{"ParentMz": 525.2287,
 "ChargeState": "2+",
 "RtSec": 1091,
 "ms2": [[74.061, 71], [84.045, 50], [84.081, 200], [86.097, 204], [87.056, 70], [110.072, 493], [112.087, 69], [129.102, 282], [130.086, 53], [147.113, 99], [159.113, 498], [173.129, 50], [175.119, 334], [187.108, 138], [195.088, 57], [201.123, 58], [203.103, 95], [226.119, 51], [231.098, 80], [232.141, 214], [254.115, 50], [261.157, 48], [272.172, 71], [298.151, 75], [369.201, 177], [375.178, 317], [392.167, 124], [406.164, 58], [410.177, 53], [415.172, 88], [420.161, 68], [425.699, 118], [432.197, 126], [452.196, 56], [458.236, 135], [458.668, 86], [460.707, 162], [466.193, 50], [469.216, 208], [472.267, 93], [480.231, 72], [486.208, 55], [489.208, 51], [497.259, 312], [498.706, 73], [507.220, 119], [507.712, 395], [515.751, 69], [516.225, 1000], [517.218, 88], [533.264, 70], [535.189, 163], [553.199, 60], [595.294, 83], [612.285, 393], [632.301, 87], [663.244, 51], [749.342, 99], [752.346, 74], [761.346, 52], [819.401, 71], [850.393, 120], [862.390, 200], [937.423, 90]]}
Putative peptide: EGNHDQHGR (prob. 0.99)
Modified residues: none; Chemical formula: C40H60N18O16; Monoisotopic mass: 1048.4435 Da; Mass error: -0.6 ppm; Bonds covered: 8 of 8; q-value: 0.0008; Specificity: one end was not made by the enzyme
Annotation:
175.119	y1
232.141	y2
369.201	y3
497.259	y4
612.285	y5
749.342	y6
375.178	y6++
432.197	y7++
460.707	y8++
553.199	b5
480.231	y4-NH3
452.196	y8-NH3++
420.161	b4-H2O
535.189	b5-H2O
663.244	b6-H2O
516.225	p-H2O++
195.088	int(HG)
84.045	Imm-E-H2O
87.056	Imm-N
110.072	Imm-H
112.087	Imm-R-NH3

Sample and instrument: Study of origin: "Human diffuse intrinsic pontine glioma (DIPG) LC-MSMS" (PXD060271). Organism of origin: Homo sapiens. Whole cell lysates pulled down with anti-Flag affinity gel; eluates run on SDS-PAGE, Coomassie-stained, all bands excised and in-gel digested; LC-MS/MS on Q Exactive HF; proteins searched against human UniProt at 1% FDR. Recorded for this sample: material: cells; extract: anti-Flag immunoprecipitation. Digestion enzyme: trypsin. MS2 spectra: HCD, acquired on Q Exactive HF.